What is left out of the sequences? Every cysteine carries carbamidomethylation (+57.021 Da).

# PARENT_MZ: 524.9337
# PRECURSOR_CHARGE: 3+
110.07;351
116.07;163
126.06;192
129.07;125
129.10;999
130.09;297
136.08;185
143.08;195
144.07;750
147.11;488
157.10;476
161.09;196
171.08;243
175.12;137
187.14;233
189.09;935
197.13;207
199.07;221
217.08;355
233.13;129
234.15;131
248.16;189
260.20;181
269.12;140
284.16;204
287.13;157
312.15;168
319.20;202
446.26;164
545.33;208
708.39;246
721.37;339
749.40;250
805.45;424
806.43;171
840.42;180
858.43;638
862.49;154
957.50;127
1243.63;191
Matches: {"DTLANTVHSTVDATK": "99%"}
Modifications: none
Formula: C65H109N19O26
Precursor error: +0.1 ppm
Cleavages seen: 8 of 14
Peak identities: imm(H) = 110.07; y2-NH3(2+) = 116.07; y1-H2O = 129.10; y1-NH3 = 130.09; y1 = 147.11; a2 = 189.09; b2-H2O = 199.07; b2 = 217.08; y2 = 248.16; internal ANT-H2O = 269.12; internal ANT = 287.13; b3-H2O = 312.15; y3 = 319.20; y7 = 721.37; y8-H2O = 840.42; y8 = 858.43; y9 = 957.50; y12 = 1243.63

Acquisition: Species listed for the study: Spodoptera frugiperda and Trichoplusia ni. Sample conditions: strain: Sf21; material: cells; extract: tryptic peptides, high pH reversed-phase prefractionated; method: MaxQuant Andromeda peak list, HCD FTMS. Protease used: trypsin. Fragment peaks have been charge-reduced to 1+ wherever their charge could be determined.